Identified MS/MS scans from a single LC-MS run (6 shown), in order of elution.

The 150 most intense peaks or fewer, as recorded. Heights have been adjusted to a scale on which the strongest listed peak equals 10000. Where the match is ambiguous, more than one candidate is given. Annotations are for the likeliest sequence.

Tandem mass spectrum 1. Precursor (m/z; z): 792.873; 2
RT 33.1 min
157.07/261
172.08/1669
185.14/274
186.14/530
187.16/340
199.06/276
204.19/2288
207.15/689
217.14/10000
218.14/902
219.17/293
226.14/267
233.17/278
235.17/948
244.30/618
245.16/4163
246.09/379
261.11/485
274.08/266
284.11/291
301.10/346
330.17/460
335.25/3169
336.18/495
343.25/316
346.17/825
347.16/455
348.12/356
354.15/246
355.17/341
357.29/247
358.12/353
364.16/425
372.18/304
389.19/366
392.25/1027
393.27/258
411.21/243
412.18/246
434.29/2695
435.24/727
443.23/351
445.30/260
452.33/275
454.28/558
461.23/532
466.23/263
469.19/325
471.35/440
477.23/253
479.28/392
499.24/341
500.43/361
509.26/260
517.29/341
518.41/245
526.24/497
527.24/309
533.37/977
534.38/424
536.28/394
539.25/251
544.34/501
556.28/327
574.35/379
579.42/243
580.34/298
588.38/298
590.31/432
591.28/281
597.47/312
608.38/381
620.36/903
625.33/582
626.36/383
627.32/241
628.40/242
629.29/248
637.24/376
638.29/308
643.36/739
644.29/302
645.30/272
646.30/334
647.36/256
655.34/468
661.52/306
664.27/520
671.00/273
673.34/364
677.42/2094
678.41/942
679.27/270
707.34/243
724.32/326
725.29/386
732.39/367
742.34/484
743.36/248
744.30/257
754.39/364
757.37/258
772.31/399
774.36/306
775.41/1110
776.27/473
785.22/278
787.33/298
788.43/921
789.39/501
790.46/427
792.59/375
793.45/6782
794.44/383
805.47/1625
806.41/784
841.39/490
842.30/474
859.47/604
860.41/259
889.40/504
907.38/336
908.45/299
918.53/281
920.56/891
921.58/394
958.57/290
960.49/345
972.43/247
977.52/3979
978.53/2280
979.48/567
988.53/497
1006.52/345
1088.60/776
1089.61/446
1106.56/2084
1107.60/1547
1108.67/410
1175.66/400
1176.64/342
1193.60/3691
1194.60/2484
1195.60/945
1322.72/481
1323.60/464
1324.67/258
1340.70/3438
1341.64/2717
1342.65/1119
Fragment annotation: y2-H2O+ = 186.14, y2+ = 204.19, a2+ = 217.14, b2+ = 245.16, y3+ = 335.25, b3+ = 392.25, b3+ isotope = 393.27, y4+ = 434.29, y4+ isotope = 435.24, b4-H2O+ = 461.23, b4+ = 479.28, y5+ = 533.37, y5+ isotope = 534.38, a5+ = 580.34, b5-H2O+ = 590.31, b5+ = 608.38, y6+ = 620.36, y7+ = 677.42, y7+ isotope = 678.41, y8-NH3+ = 788.43, y8-NH3+ isotope = 789.39, y8+ = 805.47, y8+ isotope = 806.41, y9+ = 920.56, y9+ isotope = 921.58, y10-NH3+ = 960.49, y10+ = 977.52, y10+ isotope = 978.53, y11+ = 1106.56, y11+ isotope = 1107.60, y12+ = 1193.60, y12+ isotope = 1194.60, y13+ = 1340.70, y13+ isotope = 1341.64
Hits:
1. MIFSEGDQGSVVMGK	99%

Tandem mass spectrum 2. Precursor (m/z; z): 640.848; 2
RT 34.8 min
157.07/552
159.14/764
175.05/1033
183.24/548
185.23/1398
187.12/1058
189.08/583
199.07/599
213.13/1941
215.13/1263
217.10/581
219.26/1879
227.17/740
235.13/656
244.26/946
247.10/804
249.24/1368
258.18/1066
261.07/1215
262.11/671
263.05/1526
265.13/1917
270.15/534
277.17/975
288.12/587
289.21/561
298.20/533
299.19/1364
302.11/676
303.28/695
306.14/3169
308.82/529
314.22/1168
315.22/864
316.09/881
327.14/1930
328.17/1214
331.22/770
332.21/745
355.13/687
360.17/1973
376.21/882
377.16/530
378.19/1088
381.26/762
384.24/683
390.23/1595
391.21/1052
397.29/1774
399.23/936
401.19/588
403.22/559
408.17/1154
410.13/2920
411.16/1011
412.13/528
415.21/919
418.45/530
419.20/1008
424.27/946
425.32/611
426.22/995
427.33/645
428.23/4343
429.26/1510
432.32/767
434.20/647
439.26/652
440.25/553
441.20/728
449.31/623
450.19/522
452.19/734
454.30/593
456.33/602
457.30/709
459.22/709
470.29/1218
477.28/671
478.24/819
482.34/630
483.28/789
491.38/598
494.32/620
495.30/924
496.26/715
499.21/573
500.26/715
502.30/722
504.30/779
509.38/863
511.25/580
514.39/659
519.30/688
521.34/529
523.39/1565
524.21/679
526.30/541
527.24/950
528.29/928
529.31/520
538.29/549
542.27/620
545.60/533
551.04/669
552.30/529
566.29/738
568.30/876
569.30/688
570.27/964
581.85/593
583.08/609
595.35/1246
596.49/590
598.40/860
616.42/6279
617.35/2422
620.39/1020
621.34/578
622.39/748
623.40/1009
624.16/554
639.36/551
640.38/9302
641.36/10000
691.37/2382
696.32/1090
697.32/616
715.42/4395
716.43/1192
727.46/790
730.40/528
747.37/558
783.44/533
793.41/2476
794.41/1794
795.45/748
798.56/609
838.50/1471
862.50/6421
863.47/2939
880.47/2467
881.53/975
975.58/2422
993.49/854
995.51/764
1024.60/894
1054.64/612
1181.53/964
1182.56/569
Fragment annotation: b3-H2O+ = 288.12, y3+ = 289.21, b3+ = 306.14, y4+ = 390.23, b4+ = 419.20, y5-NH3+ = 502.30, y5+ = 519.30, a5+ = 538.29, b5+ = 566.29, y6+ = 616.42, y6+ isotope = 617.35, y7+ = 715.42, y7+ isotope = 716.43, y8+ = 862.50, y8+ isotope = 863.47, y9+ = 975.58
Hits:
1. AAYLFVPETAAK	95%

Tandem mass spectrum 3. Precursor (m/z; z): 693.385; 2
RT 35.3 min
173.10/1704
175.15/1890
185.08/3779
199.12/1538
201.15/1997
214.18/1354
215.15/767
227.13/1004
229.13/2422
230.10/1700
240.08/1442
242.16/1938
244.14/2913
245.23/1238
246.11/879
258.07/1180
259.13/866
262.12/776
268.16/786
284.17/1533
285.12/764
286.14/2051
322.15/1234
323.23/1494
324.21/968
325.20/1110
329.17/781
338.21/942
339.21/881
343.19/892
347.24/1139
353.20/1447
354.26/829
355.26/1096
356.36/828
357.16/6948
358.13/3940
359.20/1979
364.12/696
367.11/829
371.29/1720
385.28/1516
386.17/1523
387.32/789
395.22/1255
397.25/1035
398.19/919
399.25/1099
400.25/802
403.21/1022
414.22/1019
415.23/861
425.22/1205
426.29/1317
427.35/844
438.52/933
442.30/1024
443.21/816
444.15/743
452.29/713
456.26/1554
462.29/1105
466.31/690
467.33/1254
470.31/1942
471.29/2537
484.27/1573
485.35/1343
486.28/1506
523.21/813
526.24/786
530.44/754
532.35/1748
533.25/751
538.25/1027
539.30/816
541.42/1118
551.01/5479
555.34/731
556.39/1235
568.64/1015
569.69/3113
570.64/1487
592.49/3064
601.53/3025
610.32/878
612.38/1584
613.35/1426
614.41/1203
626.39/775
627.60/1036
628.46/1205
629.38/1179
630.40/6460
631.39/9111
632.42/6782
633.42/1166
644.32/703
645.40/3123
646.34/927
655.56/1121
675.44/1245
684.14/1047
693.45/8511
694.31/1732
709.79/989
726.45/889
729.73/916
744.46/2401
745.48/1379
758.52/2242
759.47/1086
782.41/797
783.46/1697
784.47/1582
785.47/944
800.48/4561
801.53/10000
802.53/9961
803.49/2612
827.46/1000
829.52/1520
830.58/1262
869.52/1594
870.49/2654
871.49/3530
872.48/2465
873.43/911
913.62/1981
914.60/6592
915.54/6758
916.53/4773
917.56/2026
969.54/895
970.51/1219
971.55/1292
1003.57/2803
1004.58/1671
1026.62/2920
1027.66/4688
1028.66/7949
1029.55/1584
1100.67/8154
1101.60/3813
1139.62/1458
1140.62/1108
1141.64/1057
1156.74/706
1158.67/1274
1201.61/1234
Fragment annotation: y1+ = 175.15, b2+ = 185.08, b3-H2O+ = 268.16, b3+ = 286.14, a4+ = 355.26, y3+ = 403.21, a5+ = 442.30, b5-H2O+ = 452.29, b5+ = 470.31, y4+ = 532.35, y4+ isotope = 533.25, y10++ = 551.01, y11++ = 601.53, b7-H2O+ = 610.32, y5+ = 645.40, y5+ isotope = 646.34, y6+ = 758.52, y6+ isotope = 759.47, y7+ = 829.52, y8+ = 916.53, y8+ isotope = 917.56, y9+ = 1003.57, y9+ isotope = 1004.58, y10+ = 1100.67, y10+ isotope = 1101.60, y11+ = 1201.61
Hits:
1. LATPSSAILEIDR	99%

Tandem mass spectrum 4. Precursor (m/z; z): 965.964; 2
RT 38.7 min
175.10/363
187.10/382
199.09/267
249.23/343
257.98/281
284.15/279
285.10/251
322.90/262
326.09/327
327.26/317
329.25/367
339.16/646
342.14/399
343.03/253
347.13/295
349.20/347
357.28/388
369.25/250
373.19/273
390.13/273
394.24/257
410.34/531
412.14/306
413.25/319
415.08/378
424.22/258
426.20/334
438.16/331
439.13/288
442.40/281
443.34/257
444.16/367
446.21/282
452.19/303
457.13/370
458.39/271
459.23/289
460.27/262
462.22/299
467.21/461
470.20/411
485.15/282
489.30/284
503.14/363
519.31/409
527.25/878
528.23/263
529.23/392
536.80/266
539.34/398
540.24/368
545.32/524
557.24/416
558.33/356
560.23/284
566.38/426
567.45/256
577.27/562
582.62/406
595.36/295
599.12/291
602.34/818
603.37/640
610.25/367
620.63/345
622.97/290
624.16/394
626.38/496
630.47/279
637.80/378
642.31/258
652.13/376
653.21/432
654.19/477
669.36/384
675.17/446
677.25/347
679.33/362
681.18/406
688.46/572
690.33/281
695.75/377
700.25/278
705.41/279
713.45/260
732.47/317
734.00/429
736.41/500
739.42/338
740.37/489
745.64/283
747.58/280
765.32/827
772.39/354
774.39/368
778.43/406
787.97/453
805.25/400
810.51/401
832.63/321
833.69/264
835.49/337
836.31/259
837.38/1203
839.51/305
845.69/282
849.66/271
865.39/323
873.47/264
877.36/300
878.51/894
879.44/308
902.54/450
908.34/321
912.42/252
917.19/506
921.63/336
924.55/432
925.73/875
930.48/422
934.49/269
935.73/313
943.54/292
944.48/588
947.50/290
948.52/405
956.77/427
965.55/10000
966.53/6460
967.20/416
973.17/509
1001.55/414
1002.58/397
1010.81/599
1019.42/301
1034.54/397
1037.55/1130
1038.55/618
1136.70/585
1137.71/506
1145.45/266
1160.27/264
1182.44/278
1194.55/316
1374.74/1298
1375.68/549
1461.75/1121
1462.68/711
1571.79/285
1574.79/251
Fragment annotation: y1+ = 175.10, b4-H2O+ = 339.16, b4+ = 357.28, b5-H2O+ = 452.19, b5+ = 470.20, b6-H2O+ = 539.34, b6+ = 557.24, y5+ = 595.36, b7+ = 654.19, y14++ = 787.97, prec-H2O++ = 956.77, y9+ = 1001.55, y12+ = 1374.74, y12+ isotope = 1375.68, y13+ = 1461.75, y13+ isotope = 1462.68, y14+ = 1574.79
Hits:
1. DPGSISPYIASTFYAADR	95%

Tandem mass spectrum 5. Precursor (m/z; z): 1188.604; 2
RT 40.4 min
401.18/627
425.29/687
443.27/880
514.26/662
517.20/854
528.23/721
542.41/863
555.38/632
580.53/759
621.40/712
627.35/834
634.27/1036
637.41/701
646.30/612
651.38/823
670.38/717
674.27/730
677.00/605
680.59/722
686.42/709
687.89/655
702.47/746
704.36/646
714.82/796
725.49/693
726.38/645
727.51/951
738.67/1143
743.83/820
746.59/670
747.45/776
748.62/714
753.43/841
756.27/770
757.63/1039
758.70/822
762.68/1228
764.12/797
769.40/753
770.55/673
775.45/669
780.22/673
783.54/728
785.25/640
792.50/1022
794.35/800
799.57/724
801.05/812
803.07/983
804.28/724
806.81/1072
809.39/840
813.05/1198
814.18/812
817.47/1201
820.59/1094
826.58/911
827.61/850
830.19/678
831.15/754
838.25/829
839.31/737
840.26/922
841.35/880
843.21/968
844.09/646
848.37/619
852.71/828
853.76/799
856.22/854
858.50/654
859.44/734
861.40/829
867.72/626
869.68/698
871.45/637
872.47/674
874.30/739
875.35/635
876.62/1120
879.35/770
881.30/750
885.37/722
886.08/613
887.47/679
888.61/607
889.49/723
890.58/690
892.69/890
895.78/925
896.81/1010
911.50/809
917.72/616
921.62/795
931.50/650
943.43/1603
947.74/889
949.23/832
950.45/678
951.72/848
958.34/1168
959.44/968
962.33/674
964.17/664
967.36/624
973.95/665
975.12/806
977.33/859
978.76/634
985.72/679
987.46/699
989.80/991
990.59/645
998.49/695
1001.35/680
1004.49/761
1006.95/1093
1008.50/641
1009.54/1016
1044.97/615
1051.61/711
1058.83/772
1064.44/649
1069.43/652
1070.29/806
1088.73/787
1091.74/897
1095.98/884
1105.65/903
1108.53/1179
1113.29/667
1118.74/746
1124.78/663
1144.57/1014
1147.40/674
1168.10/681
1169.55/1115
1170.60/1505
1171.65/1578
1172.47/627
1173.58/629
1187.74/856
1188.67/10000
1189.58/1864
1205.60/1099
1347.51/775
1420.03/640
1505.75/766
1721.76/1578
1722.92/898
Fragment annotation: b4+ = 443.27, y6+ = 634.27, y7+ = 747.45, b8+ = 871.45, y8+ = 876.62, y10+ = 1118.74, b11+ = 1171.65, b11+ isotope = 1172.47, y11+ = 1205.60, y14+ = 1505.75, y16+ = 1721.76, y16+ isotope = 1722.92
Hits:
1. TLIDLVSESNVSELEITEAEGK	85%

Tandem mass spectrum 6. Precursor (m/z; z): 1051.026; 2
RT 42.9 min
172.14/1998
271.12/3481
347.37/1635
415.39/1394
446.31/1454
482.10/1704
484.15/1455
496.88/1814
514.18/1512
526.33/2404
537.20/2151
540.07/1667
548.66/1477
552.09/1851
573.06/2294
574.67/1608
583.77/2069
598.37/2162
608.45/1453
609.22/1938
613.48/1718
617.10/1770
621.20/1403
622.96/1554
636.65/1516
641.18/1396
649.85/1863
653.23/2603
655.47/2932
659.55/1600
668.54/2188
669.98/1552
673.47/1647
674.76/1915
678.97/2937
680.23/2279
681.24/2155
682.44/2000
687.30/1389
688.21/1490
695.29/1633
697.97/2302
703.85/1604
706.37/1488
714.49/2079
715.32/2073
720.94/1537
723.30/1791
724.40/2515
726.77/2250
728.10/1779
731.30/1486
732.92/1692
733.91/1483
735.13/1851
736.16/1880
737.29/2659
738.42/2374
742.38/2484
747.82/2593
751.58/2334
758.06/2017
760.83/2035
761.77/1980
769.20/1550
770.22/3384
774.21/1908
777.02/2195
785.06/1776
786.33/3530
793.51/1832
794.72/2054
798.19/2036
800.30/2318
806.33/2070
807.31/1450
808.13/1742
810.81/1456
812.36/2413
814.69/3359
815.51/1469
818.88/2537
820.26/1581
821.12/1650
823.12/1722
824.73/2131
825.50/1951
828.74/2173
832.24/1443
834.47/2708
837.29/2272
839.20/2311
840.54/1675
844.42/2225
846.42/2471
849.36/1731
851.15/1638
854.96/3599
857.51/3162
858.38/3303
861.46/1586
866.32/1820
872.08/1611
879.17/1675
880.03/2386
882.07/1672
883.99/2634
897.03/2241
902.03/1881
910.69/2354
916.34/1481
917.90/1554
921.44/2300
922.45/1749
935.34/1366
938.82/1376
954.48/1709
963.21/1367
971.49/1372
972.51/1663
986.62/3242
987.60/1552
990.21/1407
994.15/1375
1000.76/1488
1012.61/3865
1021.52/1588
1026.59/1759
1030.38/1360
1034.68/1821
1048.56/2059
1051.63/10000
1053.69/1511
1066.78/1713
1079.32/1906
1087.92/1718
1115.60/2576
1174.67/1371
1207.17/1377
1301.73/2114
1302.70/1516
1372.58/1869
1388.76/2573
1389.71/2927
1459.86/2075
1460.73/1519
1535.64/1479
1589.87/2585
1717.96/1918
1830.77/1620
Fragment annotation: b2+ = 172.14, b3+ = 271.12, y4+ = 446.31, y6+ = 673.47, y8+ = 857.51, y9+ = 986.62, y9+ isotope = 987.60, y18++ = 994.15, y10+ = 1115.60, y11+ = 1301.73, y11+ isotope = 1302.70, y12+ = 1388.76, y13+ = 1459.86, y13+ isotope = 1460.73, y15+ = 1717.96
Hits:
1. NGVLEEASWEEALNLVAEK	90%

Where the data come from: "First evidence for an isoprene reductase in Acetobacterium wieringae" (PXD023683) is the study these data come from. An anaerobic enrichment culture dominated by Acetobacterium wieringae (with a minor Comamonas sp.) was grown on H2/bicarbonate with or without isoprene to find proteins involved in isoprene reduction to methylbutene. Label-free comparative metaproteomics of replicate cultures from both conditions was combined with metagenome-assembled genomes. Pooled cell aggregates bead-beaten, 30 kDa filter washed, FASP with DTT/iodoacetamide and trypsin; nanoLC C18 30 min gradient, Orbitrap Fusion Lumos positive ESI data-dependent acquisition, label-free. Experimental condition: organism: enrichment culture (Acetobacterium wieringae and Comamonas sp.); material: cells; medium: H2/bicarbonate minimal medium; treatment: no isoprene; time: 10 days. Peptides were generated by digestion with trypsin. Instrument: Orbitrap Fusion Lumos, HCD. Low-resolution MS/MS; allow 0.5 m/z on fragment masses.